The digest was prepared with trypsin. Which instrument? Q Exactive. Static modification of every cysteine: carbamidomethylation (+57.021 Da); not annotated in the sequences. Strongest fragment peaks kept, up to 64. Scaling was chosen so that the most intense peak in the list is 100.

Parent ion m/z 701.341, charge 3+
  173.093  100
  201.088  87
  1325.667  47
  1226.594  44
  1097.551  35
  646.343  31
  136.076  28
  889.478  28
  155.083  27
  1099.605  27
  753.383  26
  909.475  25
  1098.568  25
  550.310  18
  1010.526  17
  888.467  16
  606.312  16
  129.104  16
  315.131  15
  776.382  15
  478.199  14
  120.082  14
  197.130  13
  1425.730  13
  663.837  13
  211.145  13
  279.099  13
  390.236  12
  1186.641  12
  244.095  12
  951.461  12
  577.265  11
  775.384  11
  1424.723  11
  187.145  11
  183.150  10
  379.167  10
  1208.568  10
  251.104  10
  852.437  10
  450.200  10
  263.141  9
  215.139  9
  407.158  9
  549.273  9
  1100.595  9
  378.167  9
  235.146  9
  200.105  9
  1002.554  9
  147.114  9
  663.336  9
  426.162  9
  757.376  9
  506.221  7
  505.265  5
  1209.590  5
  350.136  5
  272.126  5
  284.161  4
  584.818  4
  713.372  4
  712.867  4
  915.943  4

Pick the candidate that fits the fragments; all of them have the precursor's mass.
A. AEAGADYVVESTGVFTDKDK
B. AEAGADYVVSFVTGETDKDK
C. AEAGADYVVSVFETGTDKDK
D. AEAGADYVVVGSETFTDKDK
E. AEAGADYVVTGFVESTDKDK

It is A, AEAGADYVVESTGVFTDKDK. A count of matched b and y ions gives 19 for A, 14 for B, 14 for C, 14 for D and 13 for E.

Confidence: very strong
Assignments: 120.08 -> immonium F | 129.10 -> y1-H2O | 136.08 -> immonium Y | 147.11 -> y1 | 173.09 -> a2 | 200.11 -> int. AGA | 201.09 -> b2 | 235.15 -> int. YV-CO | 244.10 -> int. GAD | 251.10 -> int. DY-CO | 263.14 -> int. YV | 272.13 -> b3 | 279.10 -> int. DY | 315.13 -> int. AGAD | 350.14 -> int. ADY | 378.17 -> int. DYV | 390.24 -> y3 | 407.16 -> int. GADY | 505.27 -> y4 | 549.27 -> y10²⁺ | 606.31 -> y5 | 663.34 -> y12²⁺ | 663.84 -> y12²⁺+i | 712.87 -> y13²⁺ | 713.37 -> y13²⁺+i | 753.38 -> y6 | 852.44 -> y7 | 909.48 -> y8 | 915.94 -> y17²⁺ | 951.46 -> y18²⁺ | 1010.53 -> y9 | 1097.55 -> y10 | 1208.57 -> y11-H2O | 1226.59 -> y11 | 1325.67 -> y12 | 1424.72 -> y13 | 1425.73 -> y13+i